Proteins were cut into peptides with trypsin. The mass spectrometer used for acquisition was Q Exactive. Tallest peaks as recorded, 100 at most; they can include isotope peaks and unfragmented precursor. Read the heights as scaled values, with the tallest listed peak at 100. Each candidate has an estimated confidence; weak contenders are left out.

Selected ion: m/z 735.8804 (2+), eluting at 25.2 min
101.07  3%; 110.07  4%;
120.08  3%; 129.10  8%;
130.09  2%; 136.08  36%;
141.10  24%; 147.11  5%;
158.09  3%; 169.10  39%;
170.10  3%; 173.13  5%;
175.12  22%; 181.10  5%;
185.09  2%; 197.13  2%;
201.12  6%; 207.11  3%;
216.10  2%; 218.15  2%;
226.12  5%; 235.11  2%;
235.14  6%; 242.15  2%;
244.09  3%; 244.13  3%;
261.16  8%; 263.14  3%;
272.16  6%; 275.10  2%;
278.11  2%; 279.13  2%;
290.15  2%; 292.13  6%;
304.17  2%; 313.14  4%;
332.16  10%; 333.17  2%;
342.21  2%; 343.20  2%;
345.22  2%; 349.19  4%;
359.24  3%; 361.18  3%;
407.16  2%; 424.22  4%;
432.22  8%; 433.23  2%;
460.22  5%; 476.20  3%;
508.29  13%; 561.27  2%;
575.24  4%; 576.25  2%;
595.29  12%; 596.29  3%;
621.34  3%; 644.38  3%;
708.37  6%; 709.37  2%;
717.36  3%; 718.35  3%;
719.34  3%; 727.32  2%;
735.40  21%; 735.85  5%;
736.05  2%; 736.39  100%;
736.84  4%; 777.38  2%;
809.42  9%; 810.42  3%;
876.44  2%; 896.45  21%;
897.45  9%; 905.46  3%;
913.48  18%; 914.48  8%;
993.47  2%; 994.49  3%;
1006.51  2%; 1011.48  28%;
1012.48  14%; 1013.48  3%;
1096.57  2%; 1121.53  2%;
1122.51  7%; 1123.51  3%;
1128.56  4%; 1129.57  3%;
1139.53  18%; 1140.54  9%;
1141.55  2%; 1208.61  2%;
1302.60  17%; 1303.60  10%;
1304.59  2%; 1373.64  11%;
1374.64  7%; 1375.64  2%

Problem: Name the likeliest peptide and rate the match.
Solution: SLAASQPGDIQVER (confidence 95%)

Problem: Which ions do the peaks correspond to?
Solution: y(1) = 175.12; y(2) = 304.17; y(5) = 644.38; y(8) = 913.48; y(10) = 1128.56; b(2) = 201.12; b(3) = 272.16; b(4) = 343.20; y(1)-NH3 = 158.09; y(8)-NH3 = 896.45; a(2) = 173.13; immonium Q = 101.07; y(8)-NH3 iso1 = 897.45; y(8) iso1 = 914.48; y(10) iso1 = 1129.57

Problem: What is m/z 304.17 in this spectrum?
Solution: The ion y(2) accounts for m/z 304.17: the last 2 residues (ER), charge 1+.

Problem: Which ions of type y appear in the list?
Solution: y1, y2, y5, y8 and y10.